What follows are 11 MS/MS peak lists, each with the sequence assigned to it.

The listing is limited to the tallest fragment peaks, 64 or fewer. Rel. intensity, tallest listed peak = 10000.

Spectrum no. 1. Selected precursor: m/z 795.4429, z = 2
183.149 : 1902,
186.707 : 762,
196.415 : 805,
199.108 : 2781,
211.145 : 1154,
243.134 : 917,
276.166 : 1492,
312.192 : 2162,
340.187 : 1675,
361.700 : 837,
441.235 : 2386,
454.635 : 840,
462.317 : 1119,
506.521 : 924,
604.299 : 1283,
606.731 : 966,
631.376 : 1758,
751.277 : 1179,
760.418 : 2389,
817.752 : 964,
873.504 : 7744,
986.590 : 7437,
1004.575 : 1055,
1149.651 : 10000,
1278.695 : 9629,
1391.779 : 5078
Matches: {"TPIEYLIELLETR": "99%"}
Chemical formula: C73H120N16O23
Precursor error: +0.0 ppm
Annotated peaks: 183.149 internal PI-28; 199.108 b_2; 211.145 internal PI; 243.134 internal IE; 276.166 y_2; 312.192 b_3; 340.187 internal PIE; 441.235 b_4; 604.299 b_5; 631.376 y_5; 760.418 y_6; 873.504 y_7; 986.590 y_8; 1149.651 y_9; 1278.695 y_10; 1391.779 y_11

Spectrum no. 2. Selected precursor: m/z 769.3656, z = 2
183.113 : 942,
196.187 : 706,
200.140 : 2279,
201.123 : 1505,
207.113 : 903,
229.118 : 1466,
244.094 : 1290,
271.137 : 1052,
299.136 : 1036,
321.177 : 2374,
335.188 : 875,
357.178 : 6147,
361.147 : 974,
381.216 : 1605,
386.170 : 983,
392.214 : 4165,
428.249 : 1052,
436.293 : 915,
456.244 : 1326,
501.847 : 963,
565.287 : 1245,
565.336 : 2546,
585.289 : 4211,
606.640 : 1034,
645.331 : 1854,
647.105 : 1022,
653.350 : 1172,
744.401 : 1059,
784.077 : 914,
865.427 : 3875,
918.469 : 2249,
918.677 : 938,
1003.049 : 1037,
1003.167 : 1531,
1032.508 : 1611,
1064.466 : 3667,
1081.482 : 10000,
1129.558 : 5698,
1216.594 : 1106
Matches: {"FSSSPNSSVLENNR": "90%"}
Chemical formula: C63H100N20O25
Precursor error: -0.1 ppm
Annotated peaks: 207.113 a_2; 565.287 y_10^2; 645.331 y_5; 744.401 y_6; 918.469 y_8; 1032.508 y_9; 1129.558 y_10; 1216.594 y_11

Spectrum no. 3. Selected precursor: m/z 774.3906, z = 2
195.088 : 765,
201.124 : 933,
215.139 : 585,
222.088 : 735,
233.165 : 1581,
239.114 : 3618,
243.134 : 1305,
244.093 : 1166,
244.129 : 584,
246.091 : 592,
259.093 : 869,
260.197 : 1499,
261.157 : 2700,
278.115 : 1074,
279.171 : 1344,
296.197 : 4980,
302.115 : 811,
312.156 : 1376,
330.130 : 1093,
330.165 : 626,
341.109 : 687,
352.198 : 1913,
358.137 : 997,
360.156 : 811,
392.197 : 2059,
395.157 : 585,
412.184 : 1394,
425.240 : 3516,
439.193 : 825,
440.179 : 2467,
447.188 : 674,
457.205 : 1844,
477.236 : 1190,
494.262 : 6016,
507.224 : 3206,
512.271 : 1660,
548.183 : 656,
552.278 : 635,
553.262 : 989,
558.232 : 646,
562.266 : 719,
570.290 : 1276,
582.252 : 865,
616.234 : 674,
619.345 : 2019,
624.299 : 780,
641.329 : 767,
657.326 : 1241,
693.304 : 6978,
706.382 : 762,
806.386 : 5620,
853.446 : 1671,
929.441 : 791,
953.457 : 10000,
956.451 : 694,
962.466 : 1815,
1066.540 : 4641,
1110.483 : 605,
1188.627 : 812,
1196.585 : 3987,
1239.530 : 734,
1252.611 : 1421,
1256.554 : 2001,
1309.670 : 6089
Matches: {"THLDDIFSPFDLK": "99%"}
Chemical formula: C72H106N16O22
Precursor error: -0.1 ppm
Annotated peaks: 239.114 b_2; 260.197 y_2; 352.198 b_3; 582.252 b_5; 619.345 y_5; 706.382 y_6; 853.446 y_7; 929.441 b_8; 1196.585 y_10; 1309.670 y_11

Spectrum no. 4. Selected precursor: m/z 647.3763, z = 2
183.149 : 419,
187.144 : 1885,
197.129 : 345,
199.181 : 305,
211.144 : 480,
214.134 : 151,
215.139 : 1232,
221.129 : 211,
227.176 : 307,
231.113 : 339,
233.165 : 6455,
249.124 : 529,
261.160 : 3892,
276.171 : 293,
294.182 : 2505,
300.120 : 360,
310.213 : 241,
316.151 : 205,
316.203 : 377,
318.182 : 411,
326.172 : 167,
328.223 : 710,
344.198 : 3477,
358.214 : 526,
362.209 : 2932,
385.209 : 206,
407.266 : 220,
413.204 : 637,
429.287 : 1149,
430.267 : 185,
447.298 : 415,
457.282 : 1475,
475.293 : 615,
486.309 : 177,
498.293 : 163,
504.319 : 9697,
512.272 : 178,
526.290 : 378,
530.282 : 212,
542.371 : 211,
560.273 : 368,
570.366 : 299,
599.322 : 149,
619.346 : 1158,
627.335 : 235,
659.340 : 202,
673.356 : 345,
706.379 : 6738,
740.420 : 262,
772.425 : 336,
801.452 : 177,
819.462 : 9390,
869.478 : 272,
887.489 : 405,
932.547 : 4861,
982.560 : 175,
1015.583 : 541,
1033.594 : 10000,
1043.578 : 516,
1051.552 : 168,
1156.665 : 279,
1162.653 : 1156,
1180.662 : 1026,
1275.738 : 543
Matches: {"LFTLISDPIFK": "99%"}
Chemical formula: C64H100N12O16
Precursor error: +0.0 ppm
Annotated peaks: 183.149 internal PI-28; 187.144 internal TL-28; 197.129 internal TL-18; 199.181 internal LI-28; 211.144 internal PI; 215.139 internal TL; 221.129 internal FT-28; 227.176 internal LI; 231.113 internal FT-18; 233.165 a_2; 249.124 internal FT; 261.160 b_2; 276.171 y_2-18; 294.182 y_2; 300.120 internal SDP; 310.213 internal TLI-18; 316.151 internal ISD; 326.172 internal DPI; 328.223 internal TLI; 344.198 b_3-18; 358.214 internal PIF; 362.209 b_3; 407.266 y_3; 413.204 internal ISDP; 447.298 a_4; 457.282 b_4-18; 475.293 b_4; 486.309 y_4-18; 504.319 y_4; 570.366 b_5-18; 619.346 y_5; 706.379 y_6; 772.425 b_7-18; 801.452 y_7-18; 819.462 y_7; 869.478 b_8-18; 887.489 b_8; 932.547 y_8; 982.560 b_9-18; 1015.583 y_9-18; 1033.594 y_9; 1162.653 y_10-18; 1180.662 y_10

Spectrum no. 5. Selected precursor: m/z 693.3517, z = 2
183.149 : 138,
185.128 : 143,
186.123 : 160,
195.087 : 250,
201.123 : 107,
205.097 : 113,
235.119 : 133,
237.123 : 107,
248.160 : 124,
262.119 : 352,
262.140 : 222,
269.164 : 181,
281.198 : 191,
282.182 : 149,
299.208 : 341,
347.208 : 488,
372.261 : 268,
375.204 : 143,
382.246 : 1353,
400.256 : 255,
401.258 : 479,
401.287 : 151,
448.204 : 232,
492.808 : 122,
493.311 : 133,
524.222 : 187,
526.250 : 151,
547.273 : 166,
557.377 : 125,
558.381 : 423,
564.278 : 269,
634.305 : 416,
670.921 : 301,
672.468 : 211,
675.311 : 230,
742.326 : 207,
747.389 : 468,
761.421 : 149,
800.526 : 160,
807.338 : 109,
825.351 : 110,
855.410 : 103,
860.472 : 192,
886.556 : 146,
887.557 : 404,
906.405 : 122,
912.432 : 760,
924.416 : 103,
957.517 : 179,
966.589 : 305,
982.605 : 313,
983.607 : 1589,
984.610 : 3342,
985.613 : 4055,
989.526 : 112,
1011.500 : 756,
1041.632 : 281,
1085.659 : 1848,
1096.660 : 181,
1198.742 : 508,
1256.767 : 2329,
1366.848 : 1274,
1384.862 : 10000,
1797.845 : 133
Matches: {"FGGIVGLSEYDTK": "90%"}
Chemical formula: C63H96N14O21
Precursor error: +1.0 ppm
Annotated peaks: 205.097 b_2; 248.160 y_2; 262.119 b_3; 347.208 a_4; 375.204 b_4; 448.204 y_8-17^2; 526.250 y_4; 742.326 y_6; 855.410 y_7; 912.432 y_8; 1011.500 y_9

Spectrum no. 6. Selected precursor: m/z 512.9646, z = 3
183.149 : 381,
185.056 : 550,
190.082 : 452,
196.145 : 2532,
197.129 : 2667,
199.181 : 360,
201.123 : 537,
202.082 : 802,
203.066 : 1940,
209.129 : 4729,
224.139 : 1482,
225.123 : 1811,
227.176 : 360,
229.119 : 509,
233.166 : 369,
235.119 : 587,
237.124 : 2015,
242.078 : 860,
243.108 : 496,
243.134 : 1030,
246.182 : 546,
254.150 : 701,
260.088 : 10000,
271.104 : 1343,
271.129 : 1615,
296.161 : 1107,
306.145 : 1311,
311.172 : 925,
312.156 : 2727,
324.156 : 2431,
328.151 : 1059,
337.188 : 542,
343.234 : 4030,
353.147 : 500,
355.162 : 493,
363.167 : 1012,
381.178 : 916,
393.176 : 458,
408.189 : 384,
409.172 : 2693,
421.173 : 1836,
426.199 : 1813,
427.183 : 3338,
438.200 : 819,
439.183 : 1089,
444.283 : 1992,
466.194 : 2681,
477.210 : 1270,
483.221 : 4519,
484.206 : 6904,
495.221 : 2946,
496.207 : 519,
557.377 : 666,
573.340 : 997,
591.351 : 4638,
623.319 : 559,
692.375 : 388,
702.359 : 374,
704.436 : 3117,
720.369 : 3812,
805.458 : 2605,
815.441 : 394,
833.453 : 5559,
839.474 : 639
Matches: {"LPHLSDGLIFTPVK": "90%"}
Chemical formula: C73H117N17O19
Precursor error: +0.5 ppm
Annotated peaks: 183.149 a_2; 242.078 internal SDG-18; 246.182 y_2; 260.088 internal SDG; 343.234 y_3; 444.283 y_4; 573.340 y_5-18; 591.351 y_5; 692.375 a_7; 702.359 b_7-18; 704.436 y_6; 720.369 b_7; 805.458 a_8; 815.441 b_8-18; 833.453 b_8

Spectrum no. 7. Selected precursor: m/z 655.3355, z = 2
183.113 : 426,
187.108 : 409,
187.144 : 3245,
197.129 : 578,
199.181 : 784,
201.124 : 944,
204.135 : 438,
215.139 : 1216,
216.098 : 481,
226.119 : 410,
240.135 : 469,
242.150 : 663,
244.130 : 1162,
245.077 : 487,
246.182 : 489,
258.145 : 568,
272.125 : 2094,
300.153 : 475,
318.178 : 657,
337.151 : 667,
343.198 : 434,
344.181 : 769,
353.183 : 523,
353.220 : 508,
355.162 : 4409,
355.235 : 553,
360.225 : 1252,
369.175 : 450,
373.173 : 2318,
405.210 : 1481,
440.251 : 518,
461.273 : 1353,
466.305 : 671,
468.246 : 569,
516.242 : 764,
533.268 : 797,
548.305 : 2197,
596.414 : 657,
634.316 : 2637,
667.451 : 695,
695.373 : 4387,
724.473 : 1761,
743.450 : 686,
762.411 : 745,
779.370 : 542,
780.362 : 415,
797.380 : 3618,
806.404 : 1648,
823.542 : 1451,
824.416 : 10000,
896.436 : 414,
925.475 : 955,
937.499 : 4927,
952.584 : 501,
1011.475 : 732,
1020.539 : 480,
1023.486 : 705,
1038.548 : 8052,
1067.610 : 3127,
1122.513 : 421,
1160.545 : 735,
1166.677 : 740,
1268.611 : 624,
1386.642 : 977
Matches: {"DGVTIEFSTNVK": "99%"}
Chemical formula: C57H92N14O21
Precursor error: +0.2 ppm
Annotated peaks: 183.113 internal VT-18; 187.144 internal TI-28; 197.129 internal TI-18; 201.124 internal VT; 215.139 internal TI; 216.098 internal TN; 240.135 internal GVT-18; 244.130 a_3; 246.182 y_2; 258.145 internal GVT; 272.125 b_3; 343.198 y_3-17; 344.181 internal TIE; 355.162 b_4-18; 360.225 y_3; 373.173 b_4; 461.273 y_4; 468.246 b_5-18; 548.305 y_5; 695.373 y_6; 806.404 y_7-18; 824.416 y_7; 937.499 y_8; 1020.539 y_9-18; 1038.548 y_9

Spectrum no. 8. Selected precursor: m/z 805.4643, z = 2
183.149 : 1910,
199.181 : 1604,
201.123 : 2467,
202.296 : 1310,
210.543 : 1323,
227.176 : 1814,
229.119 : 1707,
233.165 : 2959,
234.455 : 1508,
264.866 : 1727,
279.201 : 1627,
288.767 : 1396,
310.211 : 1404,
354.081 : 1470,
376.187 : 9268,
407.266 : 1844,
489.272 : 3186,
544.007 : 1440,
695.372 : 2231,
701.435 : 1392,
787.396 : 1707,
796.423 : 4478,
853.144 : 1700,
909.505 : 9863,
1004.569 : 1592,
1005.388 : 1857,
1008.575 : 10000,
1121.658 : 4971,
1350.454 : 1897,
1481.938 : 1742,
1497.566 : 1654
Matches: {"IFDLLVLTSNIFSK": "90%"}
Chemical formula: C77H124N16O21
Precursor error: +0.8 ppm
Annotated peaks: 199.181 internal LL-28; 201.123 internal DL-28; 227.176 internal LL; 229.119 internal DL; 233.165 a_2; 376.187 b_3; 489.272 b_4; 695.372 y_6; 796.423 y_7; 909.505 y_8; 1008.575 y_9; 1121.658 y_10

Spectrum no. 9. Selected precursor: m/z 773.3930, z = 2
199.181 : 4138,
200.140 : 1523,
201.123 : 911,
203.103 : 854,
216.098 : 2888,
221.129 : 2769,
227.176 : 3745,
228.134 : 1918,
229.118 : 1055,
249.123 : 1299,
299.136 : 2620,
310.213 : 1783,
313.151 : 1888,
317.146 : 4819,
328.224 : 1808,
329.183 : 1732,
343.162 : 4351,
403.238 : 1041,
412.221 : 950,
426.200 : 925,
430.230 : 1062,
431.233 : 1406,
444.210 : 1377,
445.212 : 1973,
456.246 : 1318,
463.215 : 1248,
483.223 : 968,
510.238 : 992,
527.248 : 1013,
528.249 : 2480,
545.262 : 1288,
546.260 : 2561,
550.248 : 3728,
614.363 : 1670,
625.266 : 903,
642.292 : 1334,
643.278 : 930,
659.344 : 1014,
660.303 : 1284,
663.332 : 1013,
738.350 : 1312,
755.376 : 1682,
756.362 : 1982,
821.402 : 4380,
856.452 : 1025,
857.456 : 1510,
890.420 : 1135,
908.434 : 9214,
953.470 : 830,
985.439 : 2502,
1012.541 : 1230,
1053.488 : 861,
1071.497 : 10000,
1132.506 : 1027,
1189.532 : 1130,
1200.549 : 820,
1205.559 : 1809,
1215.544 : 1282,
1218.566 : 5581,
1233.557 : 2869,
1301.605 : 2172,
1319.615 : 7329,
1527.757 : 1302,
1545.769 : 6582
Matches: {"LLTFYSGTISSNDK": "99%"}
Chemical formula: C69H108N16O24
Precursor error: -0.5 ppm
Annotated peaks: 199.181 a_2; 201.123 internal IS; 221.129 internal TF-28; 227.176 b_2; 249.123 internal TF; 310.213 b_3-18; 328.224 b_3; 463.215 y_4; 527.248 y_10-18^2; 550.248 y_5; 663.332 y_6; 821.402 y_8; 890.420 y_9-18; 908.434 y_9; 1053.488 y_10-18; 1071.497 y_10; 1200.549 y_11-18; 1218.566 y_11; 1301.605 y_12-18; 1319.615 y_12

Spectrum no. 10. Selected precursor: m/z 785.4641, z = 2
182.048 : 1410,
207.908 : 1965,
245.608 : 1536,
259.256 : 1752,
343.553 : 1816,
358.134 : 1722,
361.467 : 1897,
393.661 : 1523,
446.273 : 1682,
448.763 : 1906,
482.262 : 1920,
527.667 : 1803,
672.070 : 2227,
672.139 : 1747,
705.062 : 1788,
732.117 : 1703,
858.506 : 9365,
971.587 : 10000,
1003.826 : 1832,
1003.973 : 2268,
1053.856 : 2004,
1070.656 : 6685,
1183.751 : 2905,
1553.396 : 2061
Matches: {"SVAELVIGEIISLAR": "90%"}
Chemical formula: C70H124N18O22
Precursor error: -0.1 ppm
Annotated peaks: 446.273 y_4; 482.262 b_5-18; 858.506 y_8; 971.587 y_9; 1070.656 y_10; 1183.751 y_11

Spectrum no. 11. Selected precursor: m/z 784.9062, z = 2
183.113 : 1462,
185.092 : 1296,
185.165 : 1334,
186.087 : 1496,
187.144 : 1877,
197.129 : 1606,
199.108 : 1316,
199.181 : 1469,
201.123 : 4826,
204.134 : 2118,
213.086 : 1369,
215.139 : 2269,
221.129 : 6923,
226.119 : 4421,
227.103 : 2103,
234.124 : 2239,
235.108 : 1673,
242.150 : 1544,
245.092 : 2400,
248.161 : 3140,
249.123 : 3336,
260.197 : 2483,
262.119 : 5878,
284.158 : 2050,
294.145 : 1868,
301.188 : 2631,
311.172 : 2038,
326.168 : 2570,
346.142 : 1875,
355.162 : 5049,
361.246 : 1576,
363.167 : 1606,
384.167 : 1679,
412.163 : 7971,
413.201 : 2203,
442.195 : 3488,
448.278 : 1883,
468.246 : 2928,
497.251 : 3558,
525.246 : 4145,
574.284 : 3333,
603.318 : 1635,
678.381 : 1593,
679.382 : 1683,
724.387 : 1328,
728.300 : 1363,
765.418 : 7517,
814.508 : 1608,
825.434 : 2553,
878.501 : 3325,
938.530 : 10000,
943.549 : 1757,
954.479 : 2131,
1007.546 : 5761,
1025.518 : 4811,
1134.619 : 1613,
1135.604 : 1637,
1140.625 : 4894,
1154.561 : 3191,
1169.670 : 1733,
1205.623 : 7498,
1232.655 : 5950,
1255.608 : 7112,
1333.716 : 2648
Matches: {"ISITEAETFESLTK": "99%"}
Chemical formula: C69H113N15O26
Precursor error: -0.2 ppm
Annotated peaks: 183.113 b_2-18; 201.123 b_2; 248.161 y_2; 361.246 y_3; 448.278 y_4; 724.387 y_6; 825.434 y_7; 954.479 y_8; 1025.518 y_9; 1154.561 y_10; 1255.608 y_11

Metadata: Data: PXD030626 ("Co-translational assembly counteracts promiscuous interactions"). Source organism: Saccharomyces cerevisiae. Cleaved with trypsin. Instrument of acquisition: Orbitrap Fusion Lumos. Fragments with a clear isotope pattern were recalculated as singly charged ions.